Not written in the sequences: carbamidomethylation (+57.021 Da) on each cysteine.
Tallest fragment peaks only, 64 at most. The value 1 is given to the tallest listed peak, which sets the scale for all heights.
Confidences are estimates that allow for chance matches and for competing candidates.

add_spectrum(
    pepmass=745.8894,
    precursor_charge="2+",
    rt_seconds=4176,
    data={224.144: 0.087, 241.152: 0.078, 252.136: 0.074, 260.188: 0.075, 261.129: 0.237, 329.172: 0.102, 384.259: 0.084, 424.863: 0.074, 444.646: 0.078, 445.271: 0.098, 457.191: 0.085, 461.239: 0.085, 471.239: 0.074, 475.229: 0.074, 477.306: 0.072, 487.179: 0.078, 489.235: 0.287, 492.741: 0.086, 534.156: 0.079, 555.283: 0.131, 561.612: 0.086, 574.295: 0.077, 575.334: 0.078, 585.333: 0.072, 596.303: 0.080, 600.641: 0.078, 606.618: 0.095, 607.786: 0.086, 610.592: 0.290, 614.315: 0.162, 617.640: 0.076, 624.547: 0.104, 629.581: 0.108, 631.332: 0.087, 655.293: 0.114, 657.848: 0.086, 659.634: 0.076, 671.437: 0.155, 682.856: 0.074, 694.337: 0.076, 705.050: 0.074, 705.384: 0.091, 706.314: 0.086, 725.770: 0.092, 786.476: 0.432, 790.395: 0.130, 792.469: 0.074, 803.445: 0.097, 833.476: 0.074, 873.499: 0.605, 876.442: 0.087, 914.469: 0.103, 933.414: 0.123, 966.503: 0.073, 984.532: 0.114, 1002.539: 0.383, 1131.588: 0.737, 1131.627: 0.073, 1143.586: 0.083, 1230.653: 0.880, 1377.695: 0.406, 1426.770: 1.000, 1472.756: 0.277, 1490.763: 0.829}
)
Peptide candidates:
#1 LM(ox)VEESDLLGQLK (prob. 0.99)
Formula: C64H111N15O23S
Calculated monoisotopic mass: 1489.7698 Da
Mass error: -3.7 ppm
Intensity explained: 49%
Backbone bonds with an ion: 9 of 12
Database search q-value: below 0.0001
From protein: Gamma-tubulin complex component (TUBGCP4, F6QIZ6)
Location: 355-367
Species: Bos taurus
Neutral mass: 1489.764 Da
Identified fragments: [(261.13, "b2"), (445.27, "y4"), (461.24, "a4"), (489.24, "b4"), (671.44, "y6"), (786.48, "y7"), (873.50, "y8"), (933.41, "b8"), (984.53, "y9-H2O"), (1002.54, "y9"), (1131.59, "y10"), (1230.65, "y11"), (1377.70, "y12"), (1490.76, "p")]

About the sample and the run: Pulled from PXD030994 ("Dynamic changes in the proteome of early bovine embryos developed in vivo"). Species sampled: Bos taurus. Recorded for this sample: strain: Holstein (donor dams); material: pooled embryos; setting: developed in vivo; time: 8-12 cell stage. Peptides were generated by digestion with trypsin. The mass spectrometer was timsTOF Pro.